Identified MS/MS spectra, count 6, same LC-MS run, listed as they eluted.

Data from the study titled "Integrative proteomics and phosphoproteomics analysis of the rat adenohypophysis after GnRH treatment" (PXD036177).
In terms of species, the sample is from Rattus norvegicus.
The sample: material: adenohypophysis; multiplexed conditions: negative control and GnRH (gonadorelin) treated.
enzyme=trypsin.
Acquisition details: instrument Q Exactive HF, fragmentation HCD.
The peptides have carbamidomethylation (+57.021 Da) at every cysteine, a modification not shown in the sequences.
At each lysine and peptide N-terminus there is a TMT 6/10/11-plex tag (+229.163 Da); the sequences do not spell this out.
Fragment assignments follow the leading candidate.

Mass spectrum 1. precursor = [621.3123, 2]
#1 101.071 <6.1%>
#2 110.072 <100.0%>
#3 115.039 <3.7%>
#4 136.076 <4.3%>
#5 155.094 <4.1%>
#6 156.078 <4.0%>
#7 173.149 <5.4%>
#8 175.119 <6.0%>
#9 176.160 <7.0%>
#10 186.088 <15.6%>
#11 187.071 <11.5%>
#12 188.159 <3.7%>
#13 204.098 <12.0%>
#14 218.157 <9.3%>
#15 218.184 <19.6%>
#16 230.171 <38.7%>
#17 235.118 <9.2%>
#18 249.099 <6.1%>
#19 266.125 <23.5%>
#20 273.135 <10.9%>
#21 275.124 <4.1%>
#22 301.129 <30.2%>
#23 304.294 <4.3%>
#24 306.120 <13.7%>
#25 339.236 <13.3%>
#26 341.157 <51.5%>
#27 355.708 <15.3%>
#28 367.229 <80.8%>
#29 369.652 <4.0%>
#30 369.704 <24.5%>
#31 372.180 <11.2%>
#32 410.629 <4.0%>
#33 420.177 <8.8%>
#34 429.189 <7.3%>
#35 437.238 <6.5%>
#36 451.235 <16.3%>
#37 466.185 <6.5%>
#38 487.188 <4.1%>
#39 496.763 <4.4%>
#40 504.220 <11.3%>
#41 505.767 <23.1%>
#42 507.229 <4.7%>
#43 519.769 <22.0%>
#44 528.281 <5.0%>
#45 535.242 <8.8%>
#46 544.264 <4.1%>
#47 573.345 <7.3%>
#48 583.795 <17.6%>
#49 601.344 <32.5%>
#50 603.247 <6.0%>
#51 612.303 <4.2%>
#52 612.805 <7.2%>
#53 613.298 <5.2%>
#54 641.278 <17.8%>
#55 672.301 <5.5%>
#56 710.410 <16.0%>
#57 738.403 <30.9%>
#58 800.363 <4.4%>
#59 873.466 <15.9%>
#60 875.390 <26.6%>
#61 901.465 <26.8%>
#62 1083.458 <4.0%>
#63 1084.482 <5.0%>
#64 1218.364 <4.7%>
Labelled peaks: 204.098 (y_2 +QG), 341.157 (y_3 +H), 504.220 (y_4 +Y), 641.278 (y_5 +H), 875.390 (y_7 +PH), 367.229 (b_1 +H), 601.344 (b_3 +PH), 738.403 (b_4 +H), 369.704 (b_4²⁺), 901.465 (b_5 +Y), 451.235 (b_5²⁺), 519.769 (b_6²⁺ +H), 583.795 (b_7²⁺ +Q), 186.088 (y_2-H2O), 187.071 (y_2-NH3), 339.236 (a_1), 573.345 (a_3), 710.410 (a_4), 873.466 (a_5), 612.303 (precursor-H2O²⁺), 235.118 (internal PH), 266.125 (internal HQ), 273.135 (internal HY-CO), 275.124 (internal HH), 301.129 (internal HY), 372.180 (internal PHH), 429.189 (internal YHQ), 535.242 (internal PHHY), 672.301 (internal PHHYH), 800.363 (internal PHHYHQ), 101.071 (Imm-Q), 110.072 (Imm-H), 136.076 (Imm-Y), 230.171 (whole tag)
Potential peptides:
* HPHHYHQG | 0.99
Precursor error: +3.8 ppm

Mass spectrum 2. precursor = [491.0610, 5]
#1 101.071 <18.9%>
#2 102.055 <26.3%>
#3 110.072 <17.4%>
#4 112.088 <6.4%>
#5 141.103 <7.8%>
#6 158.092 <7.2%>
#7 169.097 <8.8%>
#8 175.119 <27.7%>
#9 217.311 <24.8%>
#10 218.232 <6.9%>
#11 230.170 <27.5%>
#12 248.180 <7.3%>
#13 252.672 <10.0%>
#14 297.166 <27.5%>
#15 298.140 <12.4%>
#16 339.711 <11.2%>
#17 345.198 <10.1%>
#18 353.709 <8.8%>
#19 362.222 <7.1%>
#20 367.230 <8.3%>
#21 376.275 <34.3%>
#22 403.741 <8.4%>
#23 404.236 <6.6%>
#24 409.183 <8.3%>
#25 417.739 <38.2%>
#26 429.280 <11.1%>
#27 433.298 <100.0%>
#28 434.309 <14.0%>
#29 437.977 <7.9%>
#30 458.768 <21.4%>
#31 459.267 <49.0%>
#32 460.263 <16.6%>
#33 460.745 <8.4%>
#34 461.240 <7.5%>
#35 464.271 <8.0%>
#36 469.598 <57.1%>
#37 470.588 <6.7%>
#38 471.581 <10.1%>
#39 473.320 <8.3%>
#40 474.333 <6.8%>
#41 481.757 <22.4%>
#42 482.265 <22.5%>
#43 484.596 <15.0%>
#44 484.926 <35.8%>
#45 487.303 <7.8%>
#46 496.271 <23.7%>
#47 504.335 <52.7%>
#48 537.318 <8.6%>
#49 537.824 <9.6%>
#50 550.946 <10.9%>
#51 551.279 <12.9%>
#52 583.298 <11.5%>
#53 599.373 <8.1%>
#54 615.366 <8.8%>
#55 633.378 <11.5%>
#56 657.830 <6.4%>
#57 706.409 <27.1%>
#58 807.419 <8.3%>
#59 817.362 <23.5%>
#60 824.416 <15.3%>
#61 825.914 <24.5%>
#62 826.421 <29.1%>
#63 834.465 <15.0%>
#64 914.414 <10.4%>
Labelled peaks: 376.275 (y_1 +K), 433.298 (y_2 +G), 504.335 (y_3 +A), 252.672 (y_3²⁺), 633.378 (y_4 +E), 367.230 (b_1 +H), 496.271 (b_2 +E), 297.166 (b_3²⁺ +P), 706.409 (b_4 +L), 353.709 (b_4²⁺), 834.465 (b_5 +Q), 417.739 (b_5²⁺), 825.914 (b_13²⁺), 550.946 (b_13³⁺), 583.298 (b_14³⁺ +P), 615.366 (y_4-H2O), 298.140 (internal AEP), 101.071 (Imm-Q), 102.055 (Imm-E), 110.072 (Imm-H), 230.170 (whole tag), 551.279 (b_13³⁺ isotope), 826.421 (b_13²⁺ isotope)
Potential peptides:
* HEPLQPSAHHSAEPAEAGK | 0.99
Precursor error: -0.9 ppm

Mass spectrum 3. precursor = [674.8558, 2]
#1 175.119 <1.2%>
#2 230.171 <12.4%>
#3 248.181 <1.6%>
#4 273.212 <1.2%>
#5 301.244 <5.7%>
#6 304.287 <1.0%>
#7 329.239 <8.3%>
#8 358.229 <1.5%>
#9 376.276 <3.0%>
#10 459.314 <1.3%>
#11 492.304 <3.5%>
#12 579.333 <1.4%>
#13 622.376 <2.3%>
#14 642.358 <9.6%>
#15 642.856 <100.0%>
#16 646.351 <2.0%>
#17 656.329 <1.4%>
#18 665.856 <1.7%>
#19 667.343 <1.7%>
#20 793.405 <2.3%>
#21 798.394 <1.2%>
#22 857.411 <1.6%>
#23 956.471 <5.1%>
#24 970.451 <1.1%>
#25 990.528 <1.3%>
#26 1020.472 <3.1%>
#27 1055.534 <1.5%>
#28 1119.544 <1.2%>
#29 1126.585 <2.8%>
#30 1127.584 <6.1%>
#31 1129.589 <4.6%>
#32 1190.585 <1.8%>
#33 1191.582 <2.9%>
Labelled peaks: 376.276 (y_1 +K), 857.411 (y_5), 1020.472 (y_6 +Y), 329.239 (b_1 +V), 492.304 (b_2 +Y), 579.333 (b_3 +S), 459.314 (y_2-CH4SO), 793.405 (y_5-CH4SO), 956.471 (y_6-CH4SO), 301.244 (a_1), 642.856 (precursor-CH4SO²⁺), 665.856 (precursor-H2O²⁺), 230.171 (whole tag)
Potential peptides:
* VYSCSM[+15.9949]K | 0.90
Precursor error: +2.8 ppm

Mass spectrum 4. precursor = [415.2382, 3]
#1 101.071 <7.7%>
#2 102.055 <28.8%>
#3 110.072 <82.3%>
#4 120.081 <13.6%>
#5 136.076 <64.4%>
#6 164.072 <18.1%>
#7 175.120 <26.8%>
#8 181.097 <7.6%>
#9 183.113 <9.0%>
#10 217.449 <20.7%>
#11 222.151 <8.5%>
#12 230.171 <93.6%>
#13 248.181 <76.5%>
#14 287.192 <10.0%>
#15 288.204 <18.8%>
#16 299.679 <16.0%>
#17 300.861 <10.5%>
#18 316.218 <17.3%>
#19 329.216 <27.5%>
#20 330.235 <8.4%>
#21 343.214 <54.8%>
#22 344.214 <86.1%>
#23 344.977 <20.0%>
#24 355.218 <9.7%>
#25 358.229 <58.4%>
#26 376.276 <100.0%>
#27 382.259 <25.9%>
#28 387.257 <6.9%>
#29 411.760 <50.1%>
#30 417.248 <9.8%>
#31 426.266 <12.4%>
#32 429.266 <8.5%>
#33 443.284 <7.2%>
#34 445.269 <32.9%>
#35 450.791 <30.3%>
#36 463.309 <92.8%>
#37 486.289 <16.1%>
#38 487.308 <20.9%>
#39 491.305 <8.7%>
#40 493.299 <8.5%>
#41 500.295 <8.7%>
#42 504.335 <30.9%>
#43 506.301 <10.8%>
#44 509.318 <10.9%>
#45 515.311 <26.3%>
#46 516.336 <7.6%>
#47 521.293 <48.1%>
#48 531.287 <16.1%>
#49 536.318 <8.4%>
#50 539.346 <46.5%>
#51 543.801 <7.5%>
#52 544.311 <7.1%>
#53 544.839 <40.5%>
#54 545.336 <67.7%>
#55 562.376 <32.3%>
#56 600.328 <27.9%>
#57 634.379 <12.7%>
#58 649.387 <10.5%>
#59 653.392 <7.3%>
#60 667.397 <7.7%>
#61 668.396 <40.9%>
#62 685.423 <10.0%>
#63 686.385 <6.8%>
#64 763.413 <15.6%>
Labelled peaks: 175.120 (y_1 +R), 288.204 (y_2 +I), 417.248 (y_3 +E), 531.287 (y_4 +N), 358.229 (b_1 +Q), 486.289 (b_3 +GA), 600.328 (b_4 +N), 330.235 (a_1), 387.257 (a_2), 101.071 (Imm-Q), 102.055 (Imm-E), 230.171 (whole tag)
Potential peptides:
* QGANINEIR | 0.90
Precursor error: +3.6 ppm

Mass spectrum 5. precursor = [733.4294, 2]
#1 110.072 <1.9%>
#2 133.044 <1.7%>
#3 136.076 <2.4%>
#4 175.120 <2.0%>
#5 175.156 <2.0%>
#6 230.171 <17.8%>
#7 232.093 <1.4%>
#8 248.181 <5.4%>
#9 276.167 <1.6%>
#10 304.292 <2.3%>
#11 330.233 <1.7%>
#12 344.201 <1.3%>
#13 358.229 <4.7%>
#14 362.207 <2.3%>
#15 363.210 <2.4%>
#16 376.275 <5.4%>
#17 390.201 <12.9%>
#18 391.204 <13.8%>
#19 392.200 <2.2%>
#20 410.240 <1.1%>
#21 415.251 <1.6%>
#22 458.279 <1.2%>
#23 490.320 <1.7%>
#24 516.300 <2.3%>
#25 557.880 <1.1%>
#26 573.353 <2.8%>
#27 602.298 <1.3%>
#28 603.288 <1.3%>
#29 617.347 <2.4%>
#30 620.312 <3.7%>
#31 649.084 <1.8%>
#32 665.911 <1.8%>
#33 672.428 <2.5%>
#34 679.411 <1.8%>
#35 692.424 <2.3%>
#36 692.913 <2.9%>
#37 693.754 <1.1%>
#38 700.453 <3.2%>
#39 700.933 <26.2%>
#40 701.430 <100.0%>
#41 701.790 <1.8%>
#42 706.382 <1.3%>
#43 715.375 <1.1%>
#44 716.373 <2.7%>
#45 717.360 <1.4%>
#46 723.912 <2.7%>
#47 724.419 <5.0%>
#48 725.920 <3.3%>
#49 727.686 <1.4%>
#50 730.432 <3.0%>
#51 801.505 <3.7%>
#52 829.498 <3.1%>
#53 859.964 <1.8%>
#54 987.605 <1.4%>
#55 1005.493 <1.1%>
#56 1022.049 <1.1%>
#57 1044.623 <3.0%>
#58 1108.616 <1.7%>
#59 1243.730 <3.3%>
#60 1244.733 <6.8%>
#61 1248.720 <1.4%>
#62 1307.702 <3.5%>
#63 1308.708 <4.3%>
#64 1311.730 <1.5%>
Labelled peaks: 376.275 (y_1 +K), 490.320 (y_2 +N), 1108.616 (y_8), 358.229 (b_1 +Q), 415.251 (b_2 +G), 516.300 (b_3 +T), 617.347 (b_4 +T), 730.432 (b_5 +L), 829.498 (b_6 +V), 573.353 (y_3-CH4SO), 672.428 (y_4-CH4SO), 987.605 (y_7-CH4SO), 1044.623 (y_8-CH4SO), 330.233 (a_1), 801.505 (a_6), 701.430 (precursor-CH4SO²⁺), 724.419 (precursor-H2O²⁺), 230.171 (whole tag)
Potential peptides:
* QGTTLVM[+15.9949]NK | 0.90
Precursor error: +4.5 ppm

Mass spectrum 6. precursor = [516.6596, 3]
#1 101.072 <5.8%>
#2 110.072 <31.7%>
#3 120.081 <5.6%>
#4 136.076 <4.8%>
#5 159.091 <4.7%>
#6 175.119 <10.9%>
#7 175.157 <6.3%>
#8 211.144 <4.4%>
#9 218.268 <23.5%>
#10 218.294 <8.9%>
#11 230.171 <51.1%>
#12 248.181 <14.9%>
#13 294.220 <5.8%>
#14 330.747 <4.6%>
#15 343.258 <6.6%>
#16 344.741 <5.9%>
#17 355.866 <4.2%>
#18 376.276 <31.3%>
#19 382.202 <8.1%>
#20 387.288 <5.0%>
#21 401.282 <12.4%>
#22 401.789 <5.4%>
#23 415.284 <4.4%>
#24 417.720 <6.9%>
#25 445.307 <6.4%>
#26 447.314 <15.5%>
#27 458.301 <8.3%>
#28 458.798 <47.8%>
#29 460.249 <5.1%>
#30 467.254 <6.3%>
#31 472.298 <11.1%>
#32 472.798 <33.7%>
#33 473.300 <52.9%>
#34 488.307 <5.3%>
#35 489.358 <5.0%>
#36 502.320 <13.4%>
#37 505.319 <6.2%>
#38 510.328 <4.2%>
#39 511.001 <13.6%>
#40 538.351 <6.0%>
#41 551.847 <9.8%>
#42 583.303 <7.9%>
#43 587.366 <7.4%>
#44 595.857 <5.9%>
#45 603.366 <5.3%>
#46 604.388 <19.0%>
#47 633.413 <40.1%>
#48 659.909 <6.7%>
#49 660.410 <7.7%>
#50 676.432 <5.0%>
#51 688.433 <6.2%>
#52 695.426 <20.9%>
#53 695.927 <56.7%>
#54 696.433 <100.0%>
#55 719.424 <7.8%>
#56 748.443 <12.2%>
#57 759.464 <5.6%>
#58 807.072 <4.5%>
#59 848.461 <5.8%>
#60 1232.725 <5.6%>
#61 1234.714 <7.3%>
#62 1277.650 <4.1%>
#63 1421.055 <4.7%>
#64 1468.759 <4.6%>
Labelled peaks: 376.276 (y_1 +K), 505.319 (y_2 +E), 604.388 (y_3 +V), 719.424 (y_4 +D), 848.461 (y_5 +E), 603.366 (y_6²⁺ +K), 343.258 (b_1 +L), 415.284 (b_3²⁺ +KE), 472.798 (b_4²⁺ +D), 587.366 (y_3-NH3), 230.171 (whole tag)
Potential peptides:
* LKEDVEK | 0.90
Precursor error: +2.0 ppm